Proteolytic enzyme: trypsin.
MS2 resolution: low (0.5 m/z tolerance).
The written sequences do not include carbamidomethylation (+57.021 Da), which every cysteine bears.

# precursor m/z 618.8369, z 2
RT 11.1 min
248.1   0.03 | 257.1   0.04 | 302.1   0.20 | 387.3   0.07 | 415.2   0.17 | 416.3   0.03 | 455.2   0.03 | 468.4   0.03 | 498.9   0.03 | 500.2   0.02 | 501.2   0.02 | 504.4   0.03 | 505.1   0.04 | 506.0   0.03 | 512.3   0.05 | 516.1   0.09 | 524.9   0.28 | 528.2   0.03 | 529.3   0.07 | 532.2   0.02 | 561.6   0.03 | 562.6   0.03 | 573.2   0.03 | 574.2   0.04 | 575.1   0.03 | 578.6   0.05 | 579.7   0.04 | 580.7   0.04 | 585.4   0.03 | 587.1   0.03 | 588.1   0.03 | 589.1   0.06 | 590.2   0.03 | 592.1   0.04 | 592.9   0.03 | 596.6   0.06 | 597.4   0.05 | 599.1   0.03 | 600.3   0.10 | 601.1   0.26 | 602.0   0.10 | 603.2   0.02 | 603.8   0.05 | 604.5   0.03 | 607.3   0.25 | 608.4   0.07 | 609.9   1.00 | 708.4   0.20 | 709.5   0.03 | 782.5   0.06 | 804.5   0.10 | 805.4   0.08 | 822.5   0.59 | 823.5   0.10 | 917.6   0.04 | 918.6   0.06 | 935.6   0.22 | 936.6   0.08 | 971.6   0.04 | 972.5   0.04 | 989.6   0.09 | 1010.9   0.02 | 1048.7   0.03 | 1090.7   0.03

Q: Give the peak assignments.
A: 248.1 [y2]; 607.3 [y5]; 708.4 [y6]; 822.5 [y7]; 935.6 [y8]; 1048.7 [y9]; 524.9 [y9++]; 302.1 [b3]; 415.2 [b4]; 529.3 [b5]; 989.6 [b9]; 1090.7 [b10]; 804.5 [y7-H2O]; 917.6 [y8-H2O]; 918.6 [y8-NH3]; 512.3 [b5-NH3]; 972.5 [b9-NH3]; 387.3 [a4]; 609.9 [precursor-H2O++]; 416.3 [b4 M+1]; 608.4 [y5 M+1]; 823.5 [y7 M+1]; 936.6 [y8 M+1]

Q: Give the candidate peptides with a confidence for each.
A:
* GMLINTPYVTK, probability 0.99

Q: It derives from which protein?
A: Acetyl-CoA carboxylase 1 (Acaca, Q5SWU9), residues 1569 to 1579; number of other genes with the same peptide: 1.

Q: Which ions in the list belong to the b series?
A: b3, b4, b5, b9 and b10.

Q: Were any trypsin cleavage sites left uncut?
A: There are none.